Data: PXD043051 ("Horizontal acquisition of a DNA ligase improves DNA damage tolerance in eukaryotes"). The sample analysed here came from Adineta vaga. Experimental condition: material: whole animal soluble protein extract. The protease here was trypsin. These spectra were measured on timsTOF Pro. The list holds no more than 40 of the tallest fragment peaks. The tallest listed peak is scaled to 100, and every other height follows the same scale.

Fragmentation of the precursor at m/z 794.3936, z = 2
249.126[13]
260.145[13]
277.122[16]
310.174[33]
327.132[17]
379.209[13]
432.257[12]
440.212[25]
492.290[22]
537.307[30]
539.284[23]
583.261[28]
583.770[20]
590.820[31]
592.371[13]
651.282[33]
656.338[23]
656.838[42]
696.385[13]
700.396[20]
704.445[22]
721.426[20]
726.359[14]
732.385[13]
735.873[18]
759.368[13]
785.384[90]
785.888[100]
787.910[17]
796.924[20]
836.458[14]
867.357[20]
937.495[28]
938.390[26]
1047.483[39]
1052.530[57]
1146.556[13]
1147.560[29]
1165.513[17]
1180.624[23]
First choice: EFMKDTDAINLYK - 99%
PTMs: none | Calculated mass: 1586.7650 Da | Precursor error: +4.8 ppm | Cleavages seen: 10 of 12 | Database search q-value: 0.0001 | Precursor neutral mass: 1586.773 Da | Order taken from the database: E1-F2, Y12-K13
Ion assignments: 249.13 is a2+, 260.15 is int(MK), 277.12 is b2+, 310.17 is y2+, 537.31 is y4+, 583.26 is b10++, 590.82 is y10++, 651.28 is b5+, 656.34 is y11++, 721.43 is y6+, 785.38 is precursor-H2O++, 785.89 is precursor-NH3++, 836.46 is y7+, 867.36 is b7+, 937.50 is y8+, 938.39 is b8+, 1052.53 is y9+, 1165.51 is b10+, 1180.62 is y10+